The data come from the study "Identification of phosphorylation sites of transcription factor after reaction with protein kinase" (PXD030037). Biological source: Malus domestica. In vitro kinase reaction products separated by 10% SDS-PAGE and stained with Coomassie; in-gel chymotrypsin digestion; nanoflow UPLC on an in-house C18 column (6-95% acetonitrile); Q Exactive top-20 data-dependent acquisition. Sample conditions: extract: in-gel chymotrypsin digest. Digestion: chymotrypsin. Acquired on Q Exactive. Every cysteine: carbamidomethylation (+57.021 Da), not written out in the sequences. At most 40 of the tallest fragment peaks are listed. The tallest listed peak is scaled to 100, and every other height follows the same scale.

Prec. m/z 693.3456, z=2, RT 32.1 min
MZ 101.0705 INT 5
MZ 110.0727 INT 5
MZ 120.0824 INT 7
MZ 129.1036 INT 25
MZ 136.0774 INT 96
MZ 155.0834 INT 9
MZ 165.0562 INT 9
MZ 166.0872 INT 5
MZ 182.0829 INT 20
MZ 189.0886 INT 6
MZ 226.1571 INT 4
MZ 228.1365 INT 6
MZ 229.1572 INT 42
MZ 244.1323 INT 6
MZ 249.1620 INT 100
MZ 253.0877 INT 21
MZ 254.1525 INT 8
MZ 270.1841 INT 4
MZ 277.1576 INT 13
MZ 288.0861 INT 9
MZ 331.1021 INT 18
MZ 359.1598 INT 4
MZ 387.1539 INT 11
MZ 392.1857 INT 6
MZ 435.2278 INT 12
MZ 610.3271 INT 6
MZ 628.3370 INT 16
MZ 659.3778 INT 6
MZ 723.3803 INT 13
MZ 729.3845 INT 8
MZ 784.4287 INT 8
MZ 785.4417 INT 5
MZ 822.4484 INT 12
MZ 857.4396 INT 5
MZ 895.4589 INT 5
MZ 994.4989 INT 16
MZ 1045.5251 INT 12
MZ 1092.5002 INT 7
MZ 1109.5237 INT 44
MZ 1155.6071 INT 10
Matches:
- YIDGDVKLTQSM[Oxidation] (90%)
PTMs: oxidation on M12
Monoisotopic mass: 1384.6544 Da
Error: +16.0 ppm
From protein: Glutathione S-transferase class-mu 26 kDa isozyme (P08515)
Protein's organism: Schistosoma japonicum
Peptide ends: one end was not made by the enzyme
Peak annotations: {"a2": 249.1620, "Imm-Y": 136.0774, "y10": 1109.5237, "y2": 253.0877, "y9": 994.4989, "b2": 277.1576, "y6": 723.3803, "y10-CH4SO": 1045.5251, "y7": 822.4484, "int DGDV": 387.1539, "int DGD": 288.0861, "y10-NH3": 1092.5002, "y2-CH4SO": 189.0886, "y6-CH4SO": 659.3778, "b3": 392.1857, "Imm-Q": 101.0705}